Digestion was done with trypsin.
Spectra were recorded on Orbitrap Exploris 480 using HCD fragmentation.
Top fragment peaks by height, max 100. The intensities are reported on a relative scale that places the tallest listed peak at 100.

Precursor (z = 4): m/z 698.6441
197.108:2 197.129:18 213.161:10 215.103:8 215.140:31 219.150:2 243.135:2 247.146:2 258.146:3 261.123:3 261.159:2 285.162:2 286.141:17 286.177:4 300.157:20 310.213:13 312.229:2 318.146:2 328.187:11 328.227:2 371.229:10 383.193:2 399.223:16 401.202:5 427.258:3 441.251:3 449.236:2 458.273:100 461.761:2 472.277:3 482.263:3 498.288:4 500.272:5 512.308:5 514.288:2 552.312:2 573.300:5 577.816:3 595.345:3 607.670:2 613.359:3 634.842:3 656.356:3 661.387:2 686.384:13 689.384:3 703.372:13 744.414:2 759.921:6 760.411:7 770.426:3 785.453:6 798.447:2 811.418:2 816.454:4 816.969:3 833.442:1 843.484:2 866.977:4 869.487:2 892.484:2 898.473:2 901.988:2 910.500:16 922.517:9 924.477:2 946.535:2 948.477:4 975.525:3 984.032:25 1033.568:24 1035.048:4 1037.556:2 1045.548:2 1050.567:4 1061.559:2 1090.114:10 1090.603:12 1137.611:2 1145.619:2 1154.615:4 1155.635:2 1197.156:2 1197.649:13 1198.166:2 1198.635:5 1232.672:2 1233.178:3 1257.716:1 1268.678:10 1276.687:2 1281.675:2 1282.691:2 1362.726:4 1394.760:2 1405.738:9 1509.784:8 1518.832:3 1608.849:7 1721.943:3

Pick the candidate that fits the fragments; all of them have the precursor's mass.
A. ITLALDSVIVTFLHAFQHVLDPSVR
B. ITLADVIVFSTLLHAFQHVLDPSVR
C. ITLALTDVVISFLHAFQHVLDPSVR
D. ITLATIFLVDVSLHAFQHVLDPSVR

Option: B; peptide: ITLADVIVFSTLLHAFQHVLDPSVR. Matched ions (b and y): 20 for A, 29 for B, 20 for C and 19 for D.

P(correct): 0.99
Fragment matches: y(4) = 458.273, b(2) = 215.140, y(17)++ = 984.032, y(18)++ = 1033.568, internal-LAD = 300.157, b(2)-H2O = 197.129, internal-ADV = 286.141, internal-LADV = 399.223, y(16)++ = 910.500, b(3)-H2O = 310.213, y(12)++ = 703.372, y(10) = 1197.649, y(6) = 686.384, internal-DVI = 328.187, y(19)++ = 1090.114, internal-VI = 213.161, y(11) = 1268.678, y(12) = 1405.738, y(8) = 922.517, internal-DV = 215.103, y(7) = 785.453, y(13)++ = 759.921, y(5) = 573.300, internal-TLAD = 401.202, y(15)++ = 866.977, y(9) = 1050.567, internal-TLA = 286.177, y(14)++ = 816.454, y(17)-NH3++ = 975.525, b(6) = 613.359, y(13) = 1518.832, internal-DVIV = 427.258, b(6)-H2O = 595.345, y(17)+++ = 656.356, y(11)++ = 634.842, y(22)++ iso1 = 1233.178, y(18)+++ = 689.384, y(4)-NH3 = 441.251, y(21)+++ = 798.447, internal-VF-CO = 219.150, b(5) = 514.288, internal-VIV = 312.229, y(16)-NH3++ = 901.988, internal-VF = 247.146, y(21)++ = 1197.156, y(8)++ = 461.761, b(3) = 328.227, y(22)++ = 1232.672